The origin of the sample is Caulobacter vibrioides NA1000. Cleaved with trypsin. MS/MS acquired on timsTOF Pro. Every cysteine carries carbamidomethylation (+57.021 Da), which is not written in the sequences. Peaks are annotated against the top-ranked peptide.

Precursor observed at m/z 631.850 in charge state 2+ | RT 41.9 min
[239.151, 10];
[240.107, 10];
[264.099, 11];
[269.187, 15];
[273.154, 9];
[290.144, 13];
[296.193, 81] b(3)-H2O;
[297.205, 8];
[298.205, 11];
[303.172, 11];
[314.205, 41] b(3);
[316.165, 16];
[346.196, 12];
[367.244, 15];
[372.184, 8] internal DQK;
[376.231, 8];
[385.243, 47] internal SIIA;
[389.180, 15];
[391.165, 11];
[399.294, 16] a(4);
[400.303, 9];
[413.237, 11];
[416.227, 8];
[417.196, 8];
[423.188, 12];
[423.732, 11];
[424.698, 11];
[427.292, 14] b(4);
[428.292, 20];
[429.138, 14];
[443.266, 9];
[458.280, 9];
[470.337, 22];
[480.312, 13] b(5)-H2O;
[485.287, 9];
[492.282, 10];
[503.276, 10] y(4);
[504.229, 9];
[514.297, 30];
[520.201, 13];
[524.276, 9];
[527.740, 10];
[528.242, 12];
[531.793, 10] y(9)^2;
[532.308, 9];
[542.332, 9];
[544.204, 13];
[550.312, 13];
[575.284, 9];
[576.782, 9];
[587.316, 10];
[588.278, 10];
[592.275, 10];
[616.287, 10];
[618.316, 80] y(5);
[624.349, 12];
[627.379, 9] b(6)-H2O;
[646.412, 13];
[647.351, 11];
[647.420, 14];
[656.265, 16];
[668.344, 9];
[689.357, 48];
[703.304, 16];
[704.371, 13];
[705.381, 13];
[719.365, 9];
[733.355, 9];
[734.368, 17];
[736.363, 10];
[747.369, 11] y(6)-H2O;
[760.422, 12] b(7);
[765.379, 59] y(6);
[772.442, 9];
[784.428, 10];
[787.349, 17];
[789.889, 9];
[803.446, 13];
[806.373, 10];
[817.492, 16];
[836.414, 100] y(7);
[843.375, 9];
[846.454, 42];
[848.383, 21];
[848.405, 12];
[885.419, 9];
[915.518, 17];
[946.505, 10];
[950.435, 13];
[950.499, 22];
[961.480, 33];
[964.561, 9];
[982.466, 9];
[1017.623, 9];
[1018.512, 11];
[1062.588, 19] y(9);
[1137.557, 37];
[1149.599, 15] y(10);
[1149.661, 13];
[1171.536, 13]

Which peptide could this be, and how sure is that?
ISIIAFDQKVE (confidence 0.99)

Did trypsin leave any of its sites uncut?
Yes: after K9 (1 in all).

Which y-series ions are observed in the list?
y4, y5, y6, y7, y9 and y10.

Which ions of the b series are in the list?
b3, b4 and b7.

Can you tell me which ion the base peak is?
The signal at m/z 836.414 is annotated y(7): the last 7 residues (AFDQKVE), charge 1+.